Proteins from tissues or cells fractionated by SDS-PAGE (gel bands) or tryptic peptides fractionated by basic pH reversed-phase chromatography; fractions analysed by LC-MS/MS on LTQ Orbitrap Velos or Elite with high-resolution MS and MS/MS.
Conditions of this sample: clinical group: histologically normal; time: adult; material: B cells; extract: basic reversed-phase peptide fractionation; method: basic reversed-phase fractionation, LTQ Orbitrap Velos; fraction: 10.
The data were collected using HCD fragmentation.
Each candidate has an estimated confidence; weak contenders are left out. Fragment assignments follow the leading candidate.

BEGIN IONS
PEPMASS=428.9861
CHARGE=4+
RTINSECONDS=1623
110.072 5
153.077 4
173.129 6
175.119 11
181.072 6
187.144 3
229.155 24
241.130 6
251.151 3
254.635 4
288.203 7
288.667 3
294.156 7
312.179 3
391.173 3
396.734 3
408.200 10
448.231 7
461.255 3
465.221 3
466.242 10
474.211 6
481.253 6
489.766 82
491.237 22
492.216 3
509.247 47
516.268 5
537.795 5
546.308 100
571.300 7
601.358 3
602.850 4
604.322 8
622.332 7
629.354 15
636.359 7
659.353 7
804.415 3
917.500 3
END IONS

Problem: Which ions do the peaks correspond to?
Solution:
mz,ion
110.07,imm(H)
153.08,a1+
175.12,y1+
181.07,b1+
294.16,b2+
312.18,y2+
391.17,b3-NH3+
396.73,y6++
408.20,b3+
461.26,y7++
481.25,y8-NH3++
489.77,y8++
491.24,b4-H2O+
492.22,b4-NH3+
509.25,b4+
537.80,y9-NH3++
546.31,y9++
602.85,y10++
604.32,b5-H2O+
622.33,b5+
636.36,y5+

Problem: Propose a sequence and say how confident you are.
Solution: [Carbamyl]-HLNTLLGERPVQHR (confidence 99%)

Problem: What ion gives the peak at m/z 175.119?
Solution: m/z 175.119 represents y1+, namely the last residue (R), charge 1+.

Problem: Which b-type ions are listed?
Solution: b1, b2, b3, b4 and b5.

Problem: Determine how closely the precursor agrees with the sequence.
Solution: The error is -4.5 ppm relative to the theoretical m/z of 428.9880.

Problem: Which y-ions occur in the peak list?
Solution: y1, y2, y5, y6, y7, y8, y9 and y10.